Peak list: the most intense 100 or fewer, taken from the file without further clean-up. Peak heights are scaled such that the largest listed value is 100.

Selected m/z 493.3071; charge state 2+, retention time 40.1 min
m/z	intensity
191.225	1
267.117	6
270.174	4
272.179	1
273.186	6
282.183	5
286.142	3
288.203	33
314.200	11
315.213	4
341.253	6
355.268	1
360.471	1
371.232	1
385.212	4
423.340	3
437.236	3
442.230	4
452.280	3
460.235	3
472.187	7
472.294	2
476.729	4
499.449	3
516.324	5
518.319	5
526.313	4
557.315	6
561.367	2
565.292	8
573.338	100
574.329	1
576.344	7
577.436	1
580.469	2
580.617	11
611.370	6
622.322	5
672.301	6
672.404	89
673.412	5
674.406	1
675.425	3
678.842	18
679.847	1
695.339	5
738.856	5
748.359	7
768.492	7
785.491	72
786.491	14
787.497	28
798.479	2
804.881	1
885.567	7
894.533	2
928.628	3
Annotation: 286.142 (internal-GLD); 288.203 (y2); 385.212 (y3-H2O); 452.280 (b5-H2O); 516.324 (y4); 573.338 (y5); 672.404 (y6); 673.412 (y6 13C); 785.491 (y7); 786.491 (y7 13C)
Top candidate: TVIVGLDLR
Match confidence: 0.99
Theoretical neutral mass: 984.5968 Da
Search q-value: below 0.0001
Order not fixed by the main ion series: T1-V2, L6-D7, L8-R9

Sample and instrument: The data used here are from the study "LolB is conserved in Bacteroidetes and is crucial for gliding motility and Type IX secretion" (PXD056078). Sample source (organism): Flavobacterium johnsoniae. The digestion used trypsin. For these measurements the instrument was timsTOF Pro.